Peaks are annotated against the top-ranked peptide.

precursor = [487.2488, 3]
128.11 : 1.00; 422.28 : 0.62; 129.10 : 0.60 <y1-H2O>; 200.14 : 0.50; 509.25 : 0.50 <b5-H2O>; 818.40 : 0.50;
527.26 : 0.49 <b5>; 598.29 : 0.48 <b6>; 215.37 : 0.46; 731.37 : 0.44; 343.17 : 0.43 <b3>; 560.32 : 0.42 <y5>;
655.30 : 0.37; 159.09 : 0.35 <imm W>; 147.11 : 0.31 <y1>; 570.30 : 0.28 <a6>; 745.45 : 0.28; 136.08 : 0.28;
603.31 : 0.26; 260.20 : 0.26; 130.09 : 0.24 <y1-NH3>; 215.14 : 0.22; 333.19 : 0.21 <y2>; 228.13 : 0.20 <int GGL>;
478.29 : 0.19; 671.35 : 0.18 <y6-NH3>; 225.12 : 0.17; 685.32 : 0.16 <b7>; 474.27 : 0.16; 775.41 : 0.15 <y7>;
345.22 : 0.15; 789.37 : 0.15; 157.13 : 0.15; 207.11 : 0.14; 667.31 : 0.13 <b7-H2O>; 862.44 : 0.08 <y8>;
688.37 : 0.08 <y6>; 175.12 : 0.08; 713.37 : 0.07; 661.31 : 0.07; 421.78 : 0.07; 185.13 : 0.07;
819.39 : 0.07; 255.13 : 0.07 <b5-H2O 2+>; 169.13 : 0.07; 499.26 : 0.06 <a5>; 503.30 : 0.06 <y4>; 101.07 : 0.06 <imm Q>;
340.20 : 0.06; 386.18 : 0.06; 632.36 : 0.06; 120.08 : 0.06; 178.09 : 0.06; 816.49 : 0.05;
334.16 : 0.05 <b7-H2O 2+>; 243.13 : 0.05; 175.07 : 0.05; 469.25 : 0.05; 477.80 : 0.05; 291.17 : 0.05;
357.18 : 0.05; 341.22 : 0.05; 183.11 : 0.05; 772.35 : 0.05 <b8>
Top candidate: RGEPSASSQGGLWK
Probability: 99%
Mods: none | Chemical formula: C62H98N20O21 | Theoretical neutral mass: 1458.7215 Da | Precursor error: +2.1 ppm | Bond coverage: 9 of 13 | Protein match: NADH-ubiquinone oxidoreductase 20 kDa subunit (NAMH_1422, B9L626) | Observed mass: 1458.725 Da | Order taken from the database: R1-E3, P4-S5, G11-L12

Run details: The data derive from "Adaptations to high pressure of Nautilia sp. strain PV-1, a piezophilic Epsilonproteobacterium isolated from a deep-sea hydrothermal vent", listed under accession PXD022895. This sample is of Nautilia sp. PV-1 origin. Experimental condition: strain: PV-1; material: cells; genome: NZ_CP026530. The protease used was trypsin. The peptides were measured on Q Exactive HF.